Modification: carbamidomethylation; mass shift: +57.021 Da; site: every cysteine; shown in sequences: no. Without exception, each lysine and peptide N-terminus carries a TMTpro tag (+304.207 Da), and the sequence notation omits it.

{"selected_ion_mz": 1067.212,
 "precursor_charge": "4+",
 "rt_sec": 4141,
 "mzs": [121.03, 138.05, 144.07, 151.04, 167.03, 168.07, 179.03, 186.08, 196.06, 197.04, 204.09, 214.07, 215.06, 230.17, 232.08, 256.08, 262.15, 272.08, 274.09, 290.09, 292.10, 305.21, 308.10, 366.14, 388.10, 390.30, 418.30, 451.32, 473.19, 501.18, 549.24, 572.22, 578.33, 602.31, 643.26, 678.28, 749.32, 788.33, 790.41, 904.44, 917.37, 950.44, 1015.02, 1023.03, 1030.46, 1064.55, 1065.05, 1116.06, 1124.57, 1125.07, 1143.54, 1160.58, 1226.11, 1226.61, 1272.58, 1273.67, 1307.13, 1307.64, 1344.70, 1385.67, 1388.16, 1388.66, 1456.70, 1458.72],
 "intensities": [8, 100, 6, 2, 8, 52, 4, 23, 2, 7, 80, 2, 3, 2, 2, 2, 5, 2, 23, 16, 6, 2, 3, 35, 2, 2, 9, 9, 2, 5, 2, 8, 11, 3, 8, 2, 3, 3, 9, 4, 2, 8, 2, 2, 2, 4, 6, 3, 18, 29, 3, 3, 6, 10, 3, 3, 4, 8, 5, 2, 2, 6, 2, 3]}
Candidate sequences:
  LCPDCPLLAPLN[+2220.7674]DSR - 0.90
Modifications: an N-glycan of composition HexNAc4Hex5NeuAc1NeuGc1 on N12; Elemental formula: C165[13C]7H282N28[15N]2O89S2; Calculated mass: 4264.8080 Da; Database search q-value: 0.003; Species: Bos taurus; Order not shown by the fragments: P3-D4, P6-L7, P10-D13, S14-R15
Marked peaks: HexNAc fragment 138.05, HexNAc 204.09, HexNAc-2H2O 168.07, HexHexNAc 366.14, Y1²⁺ M+1 1125.07, HexNAc-H2O 186.08, NeuAc-H2O 274.09, Y1²⁺ 1124.57, NeuGc-H2O 290.09, b2 578.33, Y2²⁺ M+1 1226.61, b1 418.30, b4 790.41, b5 950.44, Y3²⁺ M+1 1307.64, Y2²⁺ 1226.11, NeuAc 292.10, Y4²⁺ M+1 1388.66, HexNAc fragment 144.07, b9 1344.70, y2 262.15, Y3²⁺ 1307.13, b8 1273.67, b7 1160.58, NeuGc 308.10, intact tag 305.21, Y0²⁺ 1023.03, Y4²⁺ 1388.16, a1 390.30

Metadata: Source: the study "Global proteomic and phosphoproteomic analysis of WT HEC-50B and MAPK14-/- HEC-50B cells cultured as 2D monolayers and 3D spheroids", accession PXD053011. Sampled organism(s): Homo sapiens. Experimental condition: strain: HEC-50B; material: cells; time: 12 days culture; extract: phosphopeptides (Fe-NTA enrichment); mixed conditions: wild type and MAPK14 knockout, 2D monolayer and 3D spheroid; fraction: 3. The protease used was trypsin. Setup: Orbitrap Exploris 480, HCD.